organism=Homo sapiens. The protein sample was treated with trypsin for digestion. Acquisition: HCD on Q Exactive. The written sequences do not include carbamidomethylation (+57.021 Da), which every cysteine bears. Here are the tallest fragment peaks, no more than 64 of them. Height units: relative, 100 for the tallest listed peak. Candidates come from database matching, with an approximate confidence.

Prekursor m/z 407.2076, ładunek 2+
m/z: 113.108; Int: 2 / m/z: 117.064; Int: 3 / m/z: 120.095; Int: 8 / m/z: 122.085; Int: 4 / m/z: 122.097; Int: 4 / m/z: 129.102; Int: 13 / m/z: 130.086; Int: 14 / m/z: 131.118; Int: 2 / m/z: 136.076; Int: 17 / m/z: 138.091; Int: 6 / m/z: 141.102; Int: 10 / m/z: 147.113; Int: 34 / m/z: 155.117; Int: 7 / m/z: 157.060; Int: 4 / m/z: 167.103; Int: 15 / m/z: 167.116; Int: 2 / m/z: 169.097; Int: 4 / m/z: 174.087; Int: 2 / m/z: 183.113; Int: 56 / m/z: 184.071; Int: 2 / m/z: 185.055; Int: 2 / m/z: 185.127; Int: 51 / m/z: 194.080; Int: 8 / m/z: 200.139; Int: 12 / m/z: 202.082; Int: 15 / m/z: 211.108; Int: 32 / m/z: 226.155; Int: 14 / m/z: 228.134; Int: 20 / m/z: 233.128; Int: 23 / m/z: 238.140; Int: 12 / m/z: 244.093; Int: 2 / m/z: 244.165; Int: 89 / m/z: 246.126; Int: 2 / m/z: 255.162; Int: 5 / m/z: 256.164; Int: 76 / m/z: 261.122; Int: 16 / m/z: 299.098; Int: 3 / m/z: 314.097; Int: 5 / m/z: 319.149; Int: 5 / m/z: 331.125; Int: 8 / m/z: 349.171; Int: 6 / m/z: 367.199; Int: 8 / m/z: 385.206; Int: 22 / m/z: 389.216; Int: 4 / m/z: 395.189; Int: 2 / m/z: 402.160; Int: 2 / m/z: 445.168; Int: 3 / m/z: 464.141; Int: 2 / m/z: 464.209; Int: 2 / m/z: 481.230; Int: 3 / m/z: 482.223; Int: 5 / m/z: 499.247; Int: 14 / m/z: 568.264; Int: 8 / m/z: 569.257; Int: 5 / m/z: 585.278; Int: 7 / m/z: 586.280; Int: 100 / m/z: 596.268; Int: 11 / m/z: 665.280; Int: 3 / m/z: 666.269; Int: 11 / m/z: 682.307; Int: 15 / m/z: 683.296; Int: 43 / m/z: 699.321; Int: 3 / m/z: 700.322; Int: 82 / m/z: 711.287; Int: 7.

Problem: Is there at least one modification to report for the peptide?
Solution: Yes, this peptide carries a heavy SILAC label on R7.

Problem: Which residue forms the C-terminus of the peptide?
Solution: R, that is, arginine.

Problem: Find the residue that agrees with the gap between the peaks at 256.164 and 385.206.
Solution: The gap comes to 129.042. The residue that fits is glutamate (E), residue mass 129.043.

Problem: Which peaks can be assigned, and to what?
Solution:
ion	m/z
y1	185.13
y2	256.16
y3	385.21
y4	499.25
y5	586.28
y6	700.32
b2	228.13
y1-H2O	167.12
y3-H2O	367.20
y4-NH3	482.22
y5-NH3	569.26
y6-H2O	682.31
y6-NH3	683.30
b2-NH3	211.11
a2	200.14
int(NS-CO)	174.09
int(NS-H2O)	184.07
int(NS)	202.08
int(NE)	244.09
int(SNE)	331.13
int(SNEA)	402.16
int(NSNE)	445.17

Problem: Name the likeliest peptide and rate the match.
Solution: LNSNEAR[Label:13C(6)15N(4)]
Confidence: very strong

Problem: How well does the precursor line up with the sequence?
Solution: Theoretical m/z = 407.2081, thus error = -1.2 ppm.